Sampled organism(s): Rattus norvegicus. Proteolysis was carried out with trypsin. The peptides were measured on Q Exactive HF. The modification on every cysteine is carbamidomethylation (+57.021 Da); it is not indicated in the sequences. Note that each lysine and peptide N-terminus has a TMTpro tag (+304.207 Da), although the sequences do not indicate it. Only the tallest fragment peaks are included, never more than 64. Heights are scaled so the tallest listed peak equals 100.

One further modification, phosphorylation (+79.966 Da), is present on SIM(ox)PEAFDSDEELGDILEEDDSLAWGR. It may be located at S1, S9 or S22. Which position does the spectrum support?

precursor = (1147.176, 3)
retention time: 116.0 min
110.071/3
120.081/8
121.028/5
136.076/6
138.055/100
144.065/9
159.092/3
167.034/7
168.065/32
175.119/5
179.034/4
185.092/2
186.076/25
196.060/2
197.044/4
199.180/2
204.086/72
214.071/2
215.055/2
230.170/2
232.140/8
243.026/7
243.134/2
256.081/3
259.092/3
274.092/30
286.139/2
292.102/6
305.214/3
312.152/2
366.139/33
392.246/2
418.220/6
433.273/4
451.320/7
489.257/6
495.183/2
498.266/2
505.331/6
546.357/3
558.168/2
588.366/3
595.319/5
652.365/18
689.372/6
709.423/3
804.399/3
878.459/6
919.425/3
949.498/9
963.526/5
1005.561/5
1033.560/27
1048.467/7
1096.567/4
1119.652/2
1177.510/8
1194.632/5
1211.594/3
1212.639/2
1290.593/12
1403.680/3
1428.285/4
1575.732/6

b2 at 505.331, b3 at 652.365 and b6 at 949.498: consistent with S9, not with S1. Agreement with y9 at 1048.467, y10 at 1177.510 and y11 at 1290.593 is found for S9 but not for S22. The location is S9: SIM(ox)PEAFDS(ph)DEELGDILEEDDSLAWGR.

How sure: 99%
Explained peaks: 120.08 imm(F), 159.09 imm(W), 175.12 y1, 232.14 y2, 286.14 internal LGD, 305.21 tag ion, 392.25 b1, 418.22 y3, 489.26 y4, 505.33 b2, 588.37 b3-64, 652.37 b3, 689.37 y6, 804.40 y7, 878.46 b5, 919.43 y8, 949.50 b6, 1048.47 y9, 1096.57 b7, 1177.51 y10, 1211.59 b8, 1290.59 y11, 1403.68 y12, 1575.73 y14